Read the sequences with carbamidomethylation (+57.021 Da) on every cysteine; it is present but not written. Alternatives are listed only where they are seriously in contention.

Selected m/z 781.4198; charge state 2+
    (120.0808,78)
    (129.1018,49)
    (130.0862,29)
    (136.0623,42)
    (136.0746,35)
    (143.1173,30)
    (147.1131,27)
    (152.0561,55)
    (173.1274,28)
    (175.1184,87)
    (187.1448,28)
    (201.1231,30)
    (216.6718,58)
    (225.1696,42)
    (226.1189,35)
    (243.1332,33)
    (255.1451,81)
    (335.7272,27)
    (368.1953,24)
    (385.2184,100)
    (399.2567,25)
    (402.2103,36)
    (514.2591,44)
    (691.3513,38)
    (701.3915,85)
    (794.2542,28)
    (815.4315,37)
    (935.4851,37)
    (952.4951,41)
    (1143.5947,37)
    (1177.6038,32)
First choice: RLDELLTSTNFPR
Conf.: strong, 90%
PTMs: none; Bonds covered: 5 of 12; Source protein: FliZ protein (fliZ, B4EYK2); Position in protein: 116-128; Neutral mass: 1560.825 Da
Fragment assignments: b3 (385.2184); y1 (175.1184); y2-17 (255.1451); F immonium (120.0808); b4 (514.2591); b10 (1143.5947); y8 (935.4851); y3-17 (402.2103); internal EL (243.1332); y10 (1177.6038); b3-17 (368.1953)

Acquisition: The study covers Candida albicans and Proteus mirabilis HI4320. Recorded for this sample: strain: HI4320; medium: KBM cell culture medium; treatment: none (unconditioned medium); time: 5 h. The peptides result from digestion with trypsin. MS/MS acquired on Q Exactive HF.